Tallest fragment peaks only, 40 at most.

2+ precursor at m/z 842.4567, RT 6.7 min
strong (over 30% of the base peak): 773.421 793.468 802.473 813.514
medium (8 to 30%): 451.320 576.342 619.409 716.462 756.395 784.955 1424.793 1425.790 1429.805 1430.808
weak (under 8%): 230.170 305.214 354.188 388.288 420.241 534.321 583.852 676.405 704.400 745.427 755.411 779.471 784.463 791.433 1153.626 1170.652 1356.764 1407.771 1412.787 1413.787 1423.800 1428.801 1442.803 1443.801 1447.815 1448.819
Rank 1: [TMTpro]-DRQS[Phospho]PPPAK[TMTpro]
Match confidence: almost certain, 99%
Modifications: a TMTpro tag on the N-terminus, phosphorylation on S4 and a TMTpro tag on K9
Chemical formula: C58[13C]14H121N16[15N]4O23P
Calculated monoisotopic mass: 1682.9002 Da
Bond coverage: 7 of 8
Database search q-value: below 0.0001
Protein match: Zinc finger CCCH domain-containing protein 18 (ZC3H18, Q86VM9)
Protein's organism: Homo sapiens
Order taken from the database: P7-A8
Assigned peaks: {"y1": 451.320, "y3": 619.409, "y4": 716.462, "y5": 813.514, "b1": 420.241, "b2": 576.342, "b3": 704.400, "y8-H3PO4++": 583.852, "b4-H3PO4": 773.421, "a3": 676.405, "precursor-H3PO4++": 793.468, "tag ion": 305.214}

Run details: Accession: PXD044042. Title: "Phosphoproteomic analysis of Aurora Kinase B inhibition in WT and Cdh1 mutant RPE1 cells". The sample originates from Homo sapiens. Sample details: strain: RPE1; material: cells; tmt mix: wild type and Cdh1 mutant, barasertib and untreated. Digestion protease: trypsin. For these measurements the instrument was Orbitrap Eclipse and fragmentation was done by HCD.